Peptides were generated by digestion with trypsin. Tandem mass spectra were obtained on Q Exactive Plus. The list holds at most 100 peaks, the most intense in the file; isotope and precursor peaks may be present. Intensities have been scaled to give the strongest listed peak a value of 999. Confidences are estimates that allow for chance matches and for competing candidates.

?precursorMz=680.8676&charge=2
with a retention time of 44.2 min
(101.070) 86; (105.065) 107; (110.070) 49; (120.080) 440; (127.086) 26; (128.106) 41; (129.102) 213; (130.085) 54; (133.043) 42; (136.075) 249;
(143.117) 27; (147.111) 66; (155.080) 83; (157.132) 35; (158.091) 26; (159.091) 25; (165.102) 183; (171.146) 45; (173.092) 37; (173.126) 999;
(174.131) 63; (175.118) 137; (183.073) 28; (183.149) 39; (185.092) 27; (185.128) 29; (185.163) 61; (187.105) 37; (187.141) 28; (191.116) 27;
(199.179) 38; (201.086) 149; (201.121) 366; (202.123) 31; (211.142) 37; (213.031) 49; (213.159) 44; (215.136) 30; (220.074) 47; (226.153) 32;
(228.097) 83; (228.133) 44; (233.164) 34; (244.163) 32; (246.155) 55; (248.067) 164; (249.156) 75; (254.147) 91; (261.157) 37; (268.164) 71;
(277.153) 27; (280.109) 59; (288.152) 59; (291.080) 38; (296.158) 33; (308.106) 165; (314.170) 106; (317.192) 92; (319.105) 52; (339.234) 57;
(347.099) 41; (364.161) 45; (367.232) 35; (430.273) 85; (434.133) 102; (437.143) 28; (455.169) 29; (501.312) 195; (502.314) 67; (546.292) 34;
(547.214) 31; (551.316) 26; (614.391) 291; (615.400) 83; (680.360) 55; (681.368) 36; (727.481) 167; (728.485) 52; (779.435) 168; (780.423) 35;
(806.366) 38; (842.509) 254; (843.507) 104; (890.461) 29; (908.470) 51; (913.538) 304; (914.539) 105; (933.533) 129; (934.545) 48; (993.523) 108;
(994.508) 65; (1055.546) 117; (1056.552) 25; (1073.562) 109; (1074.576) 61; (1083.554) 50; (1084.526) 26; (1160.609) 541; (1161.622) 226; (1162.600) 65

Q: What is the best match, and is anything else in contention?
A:
1. TVSC(cam)ADILALAAR | 0.99

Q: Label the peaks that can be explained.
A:
ion	m/z
y1	175.118
y2	246.155
y3	317.192
y4	430.273
y5	501.312
y6	614.391
y7	727.481
y8	842.509
y9	913.538
y10	1073.562
y11	1160.609
b2	201.121
b3	288.152
y1-17	158.091
y10-18	1055.546
a2	173.126
int(LA-28)	157.132
int(LA)	185.128
int(VS)	187.105
int(SC(cam)-28)	220.074
int(SC(cam))	248.067
int(SC(cam)A)	319.105
int(C(cam)AD)	347.099
int(SC(cam)AD)	434.133
Imm-C(cam)	133.043
a2 isotope	174.131
b2 isotope	202.123
y5 isotope	502.314
y6 isotope	615.400
y7 isotope	728.485
y8 isotope	843.507
y9 isotope	914.539
y10-18 isotope	1056.552
y11 isotope	1161.622